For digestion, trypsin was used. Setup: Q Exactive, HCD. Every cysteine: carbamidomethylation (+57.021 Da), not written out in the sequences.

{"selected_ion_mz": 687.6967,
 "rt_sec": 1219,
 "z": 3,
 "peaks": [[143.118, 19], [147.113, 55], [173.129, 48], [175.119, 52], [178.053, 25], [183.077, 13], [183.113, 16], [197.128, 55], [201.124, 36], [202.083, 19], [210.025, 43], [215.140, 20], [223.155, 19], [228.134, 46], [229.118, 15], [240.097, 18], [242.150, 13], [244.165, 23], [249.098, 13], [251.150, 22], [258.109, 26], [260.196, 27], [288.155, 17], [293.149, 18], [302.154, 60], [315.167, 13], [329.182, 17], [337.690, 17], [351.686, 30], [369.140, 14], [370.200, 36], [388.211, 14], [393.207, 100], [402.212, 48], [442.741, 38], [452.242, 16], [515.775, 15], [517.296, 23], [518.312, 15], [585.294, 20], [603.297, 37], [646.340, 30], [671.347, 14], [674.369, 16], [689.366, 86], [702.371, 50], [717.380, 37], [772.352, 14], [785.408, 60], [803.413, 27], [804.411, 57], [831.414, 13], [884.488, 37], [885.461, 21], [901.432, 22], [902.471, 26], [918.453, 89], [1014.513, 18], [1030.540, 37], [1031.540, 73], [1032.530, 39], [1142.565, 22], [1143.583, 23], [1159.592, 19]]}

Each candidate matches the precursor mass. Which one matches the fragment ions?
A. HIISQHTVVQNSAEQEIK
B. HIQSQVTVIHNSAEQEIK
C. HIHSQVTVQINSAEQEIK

Option C. b and y ion matches: 9 for A, 9 for B and 21 for C.

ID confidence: high
Fragment matches:
147.113: y1 +K
260.196: y2 +I
517.296: y4 +QE
646.340: y5 +E
717.380: y6 +A
804.411: y7 +S
918.453: y8 +N
1031.540: y9 +I
1159.592: y10 +Q
251.150: b2 +HI
388.211: b3 +H
603.297: b5 +SQ
302.154: b5²⁺
702.371: b6 +V
351.686: b6²⁺
803.413: b7 +T
402.212: b7²⁺
902.471: b8 +V
1030.540: b9 +Q
515.775: b9²⁺
901.432: b16²⁺
315.167: y5-NH3²⁺
1014.513: y9-NH3
1142.565: y10-NH3
671.347: y12-H2O²⁺
370.200: b3-H2O
229.118: b4-H2O²⁺
585.294: b5-H2O
293.149: b5-H2O²⁺
785.408: b7-H2O
393.207: b7-H2O²⁺
884.488: b8-H2O
885.461: b8-NH3
442.741: b8-H2O²⁺
223.155: a2
674.369: a6
173.129: int. VT-CO
183.113: int. VT-H2O
201.124: int. VT
202.083: int. NS
228.134: int. QV
240.097: int. EQ-H2O
242.150: int. QI
258.109: int. EQ
329.182: int. QVT